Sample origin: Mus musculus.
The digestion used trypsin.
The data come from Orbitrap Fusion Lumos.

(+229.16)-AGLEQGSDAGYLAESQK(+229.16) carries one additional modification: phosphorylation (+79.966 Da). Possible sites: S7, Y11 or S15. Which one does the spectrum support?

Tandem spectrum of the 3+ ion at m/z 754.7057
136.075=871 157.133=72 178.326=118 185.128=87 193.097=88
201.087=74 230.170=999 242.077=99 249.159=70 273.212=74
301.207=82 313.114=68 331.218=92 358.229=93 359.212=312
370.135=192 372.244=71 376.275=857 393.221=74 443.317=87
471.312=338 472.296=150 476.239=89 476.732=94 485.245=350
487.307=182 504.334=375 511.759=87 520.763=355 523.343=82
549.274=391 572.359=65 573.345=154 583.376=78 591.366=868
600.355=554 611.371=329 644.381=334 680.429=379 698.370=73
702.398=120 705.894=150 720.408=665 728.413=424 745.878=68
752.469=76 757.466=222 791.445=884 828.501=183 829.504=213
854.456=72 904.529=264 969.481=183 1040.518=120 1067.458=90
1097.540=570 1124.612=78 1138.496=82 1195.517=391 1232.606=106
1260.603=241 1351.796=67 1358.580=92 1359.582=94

The fragment evidence, b8 at 1067.458, b9 at 1138.496 and b10 at 1195.517, agrees with S7 but not with Y11. When tested against y3 at 591.366, y4 at 720.408 and y5 at 791.445, the placement at S7 holds and the placement at S15 does not. Assigned site S7: (+229.16)-AGLEQGS(+79.97)DAGYLAESQK(+229.16).

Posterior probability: 99%
Annotation:
136.075  Y immonium
157.133  internal-LA-CO
185.128  internal-LA
201.087  internal-AE
230.170  whole tag
273.212  a1
301.207  b1
358.229  b2
376.275  y1
443.317  a3
471.312  b3
487.307  y2-NH3
504.334  y2
572.359  a4
591.366  y3
600.355  b4
702.398  y4-H2O
720.408  y4
728.413  b5
791.445  y5
854.456  b7-H3PO4
904.529  y6
969.481  b8-H3PO4
1040.518  b9-H3PO4
1067.458  b8
1097.540  b10-H3PO4
1124.612  y8
1138.496  b9
1195.517  b10
1260.603  b11-H3PO4
1358.580  b11
1359.582  b11 M+1